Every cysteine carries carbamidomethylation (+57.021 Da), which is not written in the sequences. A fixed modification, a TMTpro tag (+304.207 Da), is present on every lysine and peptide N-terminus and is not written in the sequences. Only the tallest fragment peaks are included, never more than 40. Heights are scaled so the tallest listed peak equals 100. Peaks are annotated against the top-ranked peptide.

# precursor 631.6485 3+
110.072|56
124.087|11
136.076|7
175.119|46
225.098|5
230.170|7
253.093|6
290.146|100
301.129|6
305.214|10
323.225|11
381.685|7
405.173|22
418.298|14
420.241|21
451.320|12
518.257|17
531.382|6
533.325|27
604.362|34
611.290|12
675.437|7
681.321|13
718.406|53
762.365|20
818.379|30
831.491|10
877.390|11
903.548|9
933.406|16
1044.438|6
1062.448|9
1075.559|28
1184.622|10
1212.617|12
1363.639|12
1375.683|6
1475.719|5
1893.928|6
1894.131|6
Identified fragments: y1 +R (175.119), y2 +D (290.146), y3 +N[Deamidated] (405.173), y4 +L (518.257), y5 +Y (681.321), y6 +H (818.379), y7 +D (933.406), y8 +E (1062.448), b1 +D (420.241), b2 +L (533.325), b3 +A (604.362), b4 +N (718.406), b5 +L (831.491), b7 +ED (1075.559), b8 +H (1212.617), b9 +Y (1375.683), y8-H2O (1044.438), a8 (1184.622), internal-DH-CO (225.098), internal-DH (253.093), internal-HY (301.129), imm. H (110.072), imm. Y (136.076), intact tag (305.214)
Peptide call: DLANLEDHYLN[Deamidated]DR
Confidence in the match: 0.99
Formula: C75[13C]7H126N20[15N]2O29 | Monoisotopic mass: 1891.9237 Da | Precursor error: +0.0 ppm | Share of listed intensity explained: 78% | Bond coverage: 12 of 12 | Measured neutral mass: 1891.924 Da | Order not fixed by the main ion series: none

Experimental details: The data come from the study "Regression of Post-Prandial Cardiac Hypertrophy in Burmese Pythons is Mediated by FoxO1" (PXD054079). The biological material was derived from Python bivittatus. Sample details: material: heart ventricle tissue; mixed: pooled feeding timepoints (TMT multiplex). Enzyme used for proteolysis: trypsin. Data acquired on Q Exactive HF-X. Fragments with a clear isotope pattern were recalculated as singly charged ions.